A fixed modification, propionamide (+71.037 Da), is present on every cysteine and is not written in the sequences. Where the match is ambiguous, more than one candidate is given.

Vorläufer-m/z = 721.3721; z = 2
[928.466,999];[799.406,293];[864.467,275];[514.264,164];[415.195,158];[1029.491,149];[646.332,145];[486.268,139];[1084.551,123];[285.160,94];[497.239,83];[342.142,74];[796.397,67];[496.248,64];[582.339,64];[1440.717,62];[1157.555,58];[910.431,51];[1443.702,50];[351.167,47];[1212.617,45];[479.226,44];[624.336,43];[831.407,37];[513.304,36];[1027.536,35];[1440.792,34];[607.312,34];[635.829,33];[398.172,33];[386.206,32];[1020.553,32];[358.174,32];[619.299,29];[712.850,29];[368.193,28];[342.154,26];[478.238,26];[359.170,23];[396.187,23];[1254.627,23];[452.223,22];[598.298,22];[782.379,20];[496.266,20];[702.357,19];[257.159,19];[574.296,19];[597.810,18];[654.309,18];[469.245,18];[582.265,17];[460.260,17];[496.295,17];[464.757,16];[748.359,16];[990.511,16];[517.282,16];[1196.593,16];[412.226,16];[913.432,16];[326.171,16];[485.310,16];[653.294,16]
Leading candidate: TQQGVPGQPM[Oxidation]NLR, probability 99%
Modifications: oxidation on M10 | Chemical formula: C59H100N20O20S | Mass error: +10.6 ppm | Bond coverage: 6 of 12 | Protein's organism: Homo sapiens | Observed mass: 1440.730 Da
Identified fragments:
646.332: y5
831.407: y7
928.466: y8
1027.536: y9
1084.551: y10
1212.617: y11
358.174: b3
415.195: b4
514.264: b5
796.397: b8
582.339: y5-CH4SO
864.467: y8-CH4SO
1020.553: y10-CH4SO
598.298: y11-NH3 2+
398.172: b4-NH3
496.248: b5-H2O
497.239: b5-NH3
486.268: a5
712.850: precursor-NH3 2+

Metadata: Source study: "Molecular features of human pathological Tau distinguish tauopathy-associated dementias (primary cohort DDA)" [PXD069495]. This one is from Homo sapiens. Sample details: material: cerebral cortex; clinical group: chronic traumatic encephalopathy; extract: sarkosyl-insoluble fraction. The digestion used trypsin. Source instrument: timsTOF Pro.